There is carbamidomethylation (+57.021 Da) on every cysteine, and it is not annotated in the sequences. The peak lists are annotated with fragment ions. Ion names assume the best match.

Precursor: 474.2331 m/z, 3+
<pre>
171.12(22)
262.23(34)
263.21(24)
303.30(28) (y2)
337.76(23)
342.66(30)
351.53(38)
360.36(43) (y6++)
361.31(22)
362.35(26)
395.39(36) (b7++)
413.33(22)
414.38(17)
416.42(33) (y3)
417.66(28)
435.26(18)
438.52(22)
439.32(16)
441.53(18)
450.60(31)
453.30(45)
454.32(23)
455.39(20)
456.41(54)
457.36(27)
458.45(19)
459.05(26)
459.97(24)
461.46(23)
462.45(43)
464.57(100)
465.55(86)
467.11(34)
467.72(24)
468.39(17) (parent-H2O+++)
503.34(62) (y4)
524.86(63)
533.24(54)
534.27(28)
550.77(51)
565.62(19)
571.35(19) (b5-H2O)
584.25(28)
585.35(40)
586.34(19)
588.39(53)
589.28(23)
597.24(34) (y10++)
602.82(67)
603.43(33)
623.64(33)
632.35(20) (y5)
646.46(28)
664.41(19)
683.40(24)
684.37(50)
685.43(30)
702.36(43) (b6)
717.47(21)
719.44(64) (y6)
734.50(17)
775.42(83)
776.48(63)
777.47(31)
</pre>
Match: NINCSISESLQR
P(correct): 0.99
Theoretical neutral mass: 1419.6776 Da; Error: -0.1 ppm; Backbone bonds with an ion: 6 of 11

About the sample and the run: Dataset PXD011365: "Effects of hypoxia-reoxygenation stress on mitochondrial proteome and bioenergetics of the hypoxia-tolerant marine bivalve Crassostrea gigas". Sample origin: Magallana gigas. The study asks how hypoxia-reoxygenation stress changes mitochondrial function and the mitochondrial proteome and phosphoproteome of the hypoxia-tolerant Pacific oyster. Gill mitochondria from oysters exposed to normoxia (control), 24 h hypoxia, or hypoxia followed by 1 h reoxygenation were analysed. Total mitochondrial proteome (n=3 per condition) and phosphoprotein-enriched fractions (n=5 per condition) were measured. The sample: material: gill mitochondria; extract: phosphoprotein-enriched mitochondrial proteins. The enzyme used for digestion was trypsin. Low-resolution MS/MS; allow 0.5 m/z on fragment masses.